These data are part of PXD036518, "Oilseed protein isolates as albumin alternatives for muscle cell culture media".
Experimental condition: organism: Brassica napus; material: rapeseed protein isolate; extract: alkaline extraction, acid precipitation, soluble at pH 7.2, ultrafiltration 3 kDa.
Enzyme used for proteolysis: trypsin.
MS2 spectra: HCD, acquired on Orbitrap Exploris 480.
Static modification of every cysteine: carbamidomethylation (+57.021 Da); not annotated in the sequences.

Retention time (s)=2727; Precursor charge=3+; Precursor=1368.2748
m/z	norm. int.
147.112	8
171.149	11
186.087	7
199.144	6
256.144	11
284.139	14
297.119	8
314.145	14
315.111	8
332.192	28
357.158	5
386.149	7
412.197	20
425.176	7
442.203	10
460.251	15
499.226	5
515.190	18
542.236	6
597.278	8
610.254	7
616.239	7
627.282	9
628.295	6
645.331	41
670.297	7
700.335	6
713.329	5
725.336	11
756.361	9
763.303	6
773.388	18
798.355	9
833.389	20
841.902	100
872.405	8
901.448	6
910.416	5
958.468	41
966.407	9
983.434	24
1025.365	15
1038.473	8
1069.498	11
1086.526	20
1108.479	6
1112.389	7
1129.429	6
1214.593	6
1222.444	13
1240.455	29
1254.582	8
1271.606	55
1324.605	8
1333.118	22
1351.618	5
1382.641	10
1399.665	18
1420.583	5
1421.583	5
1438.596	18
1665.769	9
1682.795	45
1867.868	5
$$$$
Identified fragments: {"147.112": "y1 +K", "332.192": "y3 +GQ", "460.251": "y4 +Q", "645.331": "y6 +GQ", "773.388": "y7 +Q", "901.448": "y8 +Q", "958.468": "y9 +G", "1086.526": "y10 +Q", "1214.593": "y11 +Q", "1271.606": "y12 +G", "1399.665": "y13 +Q", "700.335": "y13^2", "1682.795": "y15 +PW", "841.902": "y15^2", "1867.868": "y17 +GQ", "1333.118": "y24^2", "199.144": "b2 +VV", "713.329": "b7", "1108.479": "b10 +TFM(ox)", "1438.596": "b13 +DSQ", "756.361": "y7-17", "1069.498": "y10-17", "1254.582": "y12-17", "1382.641": "y13-17", "1665.769": "y15-17", "833.389": "y15-17^2", "1324.605": "y24-17^2", "1420.583": "b13-18", "171.149": "a2", "186.087": "int. QG", "256.144": "int. PW-28", "284.139": "int. PW", "314.145": "int. QGQ", "315.111": "int. PGC", "357.158": "int. QPM", "386.149": "int. PGCA", "412.197": "int. QPW", "442.203": "int. QGQQ", "515.190": "int. PGCAE", "542.236": "int. PMQGQ", "597.278": "int. PWQGQ", "616.239": "int. PGCAET", "670.297": "int. PMQGQQ", "725.336": "int. PWQGQQ", "1421.583": "b13-18 isotope"}
Likeliest peptide: VVPGCAETFM(ox)DSQPMQGQQQGQPWQGQQGQQGQQGQK
Estimated confidence: 90%
Theoretical neutral mass: 4101.8116 Da; Precursor error: -2.2 ppm; Explained intensity: 80%; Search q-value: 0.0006; Source protein: 11S globulin (DARMORV10_A01P09420.1, A0A816XM00); Organism: Brassica napus; Residues the ladder does not order: P3-E7, T8-M10, D11-Q13, P14-Q20, G21-Q22, P23-W24, G32-Q33, G35-Q36